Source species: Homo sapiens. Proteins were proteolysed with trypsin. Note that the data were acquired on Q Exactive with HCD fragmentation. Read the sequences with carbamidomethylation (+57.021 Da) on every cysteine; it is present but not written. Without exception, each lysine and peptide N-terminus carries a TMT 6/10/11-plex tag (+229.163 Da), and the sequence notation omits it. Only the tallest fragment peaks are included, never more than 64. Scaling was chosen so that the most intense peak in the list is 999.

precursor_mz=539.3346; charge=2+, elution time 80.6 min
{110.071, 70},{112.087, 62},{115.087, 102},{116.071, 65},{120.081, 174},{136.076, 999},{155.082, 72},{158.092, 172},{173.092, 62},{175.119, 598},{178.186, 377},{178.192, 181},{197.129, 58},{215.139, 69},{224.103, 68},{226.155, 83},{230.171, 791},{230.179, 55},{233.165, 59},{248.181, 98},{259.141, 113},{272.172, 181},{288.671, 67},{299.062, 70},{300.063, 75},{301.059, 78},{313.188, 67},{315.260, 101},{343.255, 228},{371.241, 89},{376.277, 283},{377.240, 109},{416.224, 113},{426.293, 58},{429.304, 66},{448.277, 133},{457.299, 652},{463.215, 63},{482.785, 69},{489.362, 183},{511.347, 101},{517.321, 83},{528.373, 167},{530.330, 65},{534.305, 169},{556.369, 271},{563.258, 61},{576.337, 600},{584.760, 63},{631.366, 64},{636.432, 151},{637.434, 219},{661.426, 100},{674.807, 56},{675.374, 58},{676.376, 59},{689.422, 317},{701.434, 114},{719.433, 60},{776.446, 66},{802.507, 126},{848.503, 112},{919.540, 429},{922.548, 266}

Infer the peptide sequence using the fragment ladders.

Neutral precursor mass: 1076.655 Da, from m/z 539.3346 at charge 2+.

The b ions, taken from the N-terminus, build up from a proton (1.007):
b1 377.240: +376.233 = F with the terminal +229.16
b2 448.277: +71.037 = A
b3 576.337: +128.060 = Q
b4 689.422: +113.085 = L/I
b5 802.507: +113.085 = L/I
MH+ less water exceeds the last b ion by 257.14, corresponding to a gap that fits R + T (order open)

These singly charged ions give only part of the sequence: FAQLL[gap 257.14]. Any L could be I.

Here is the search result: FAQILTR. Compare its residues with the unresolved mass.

TR accounts for the 257.14 gap (calc. 257.149).
Peptide mass: 1076.655 Da (calculated).

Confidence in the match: 95%
Matched peaks: 230.171: cleaved tag | 576.337: b3 | 175.119: y1 | 689.422: b4 | 120.081: Imm-F | 158.092: y1-NH3 | 448.277: b2 | 802.507: b5 | 701.434: y6 | 259.141: y2-NH3 | 377.240: b1 | 661.426: a4 | 371.241: y3-H2O | 313.188: int(AQI) | 530.330: precursor-H2O++ | 112.087: Imm-R-NH3